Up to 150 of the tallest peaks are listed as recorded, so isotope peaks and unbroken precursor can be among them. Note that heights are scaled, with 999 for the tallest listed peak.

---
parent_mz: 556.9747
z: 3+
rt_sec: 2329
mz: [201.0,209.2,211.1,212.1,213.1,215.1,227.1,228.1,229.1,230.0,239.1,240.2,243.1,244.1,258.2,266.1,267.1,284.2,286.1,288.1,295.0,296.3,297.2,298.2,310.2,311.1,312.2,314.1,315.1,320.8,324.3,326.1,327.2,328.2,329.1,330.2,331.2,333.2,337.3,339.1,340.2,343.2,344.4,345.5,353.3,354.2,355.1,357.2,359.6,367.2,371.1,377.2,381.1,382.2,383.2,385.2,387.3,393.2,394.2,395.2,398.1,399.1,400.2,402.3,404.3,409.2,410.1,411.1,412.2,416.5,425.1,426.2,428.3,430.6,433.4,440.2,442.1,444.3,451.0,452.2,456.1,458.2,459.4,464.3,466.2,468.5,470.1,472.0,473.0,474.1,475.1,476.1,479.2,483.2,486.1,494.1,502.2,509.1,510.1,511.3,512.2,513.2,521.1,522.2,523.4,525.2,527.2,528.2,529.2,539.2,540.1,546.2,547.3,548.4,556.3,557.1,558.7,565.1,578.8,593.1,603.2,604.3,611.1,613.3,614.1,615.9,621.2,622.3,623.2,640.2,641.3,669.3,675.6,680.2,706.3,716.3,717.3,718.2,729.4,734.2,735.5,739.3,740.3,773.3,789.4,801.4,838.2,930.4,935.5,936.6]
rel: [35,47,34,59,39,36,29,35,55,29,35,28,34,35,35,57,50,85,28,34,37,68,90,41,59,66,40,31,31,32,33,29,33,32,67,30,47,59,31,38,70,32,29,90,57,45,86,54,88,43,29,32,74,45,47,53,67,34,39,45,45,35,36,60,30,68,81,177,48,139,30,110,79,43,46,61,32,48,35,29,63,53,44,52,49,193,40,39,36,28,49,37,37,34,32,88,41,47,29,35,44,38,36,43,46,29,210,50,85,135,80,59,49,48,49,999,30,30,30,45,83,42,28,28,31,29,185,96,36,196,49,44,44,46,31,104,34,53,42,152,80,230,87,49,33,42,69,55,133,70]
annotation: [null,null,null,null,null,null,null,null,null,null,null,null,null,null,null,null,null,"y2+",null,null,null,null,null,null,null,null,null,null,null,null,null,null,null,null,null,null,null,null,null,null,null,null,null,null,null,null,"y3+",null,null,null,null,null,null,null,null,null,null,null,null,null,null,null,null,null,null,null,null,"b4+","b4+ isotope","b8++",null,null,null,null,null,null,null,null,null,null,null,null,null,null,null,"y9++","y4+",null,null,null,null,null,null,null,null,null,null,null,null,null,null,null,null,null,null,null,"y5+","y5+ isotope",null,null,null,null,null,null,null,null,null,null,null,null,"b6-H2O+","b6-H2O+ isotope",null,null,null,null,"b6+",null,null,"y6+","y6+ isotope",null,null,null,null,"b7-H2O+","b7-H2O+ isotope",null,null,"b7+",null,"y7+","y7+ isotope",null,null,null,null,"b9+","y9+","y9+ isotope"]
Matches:
  GDHTPIIPVVIGDAHK | 99%
Modified residues: none | Formula: C75H121N21O22 | Theoretical neutral mass: 1667.8995 Da | Bonds covered: 10 of 15 | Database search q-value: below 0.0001 | Taxon: Bacillus subtilis

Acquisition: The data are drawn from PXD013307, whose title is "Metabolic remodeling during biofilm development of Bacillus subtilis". Organism(s): Bacillus subtilis subsp. subtilis NCIB 3610 = ATCC 6051 = DSM 10. Sample details: strain: NCIB 3610; material: pellicle biofilm cells; time: 32 h. The protease here was trypsin. These are HCD spectra. The fragment scans are low resolution (about ±0.5 m/z).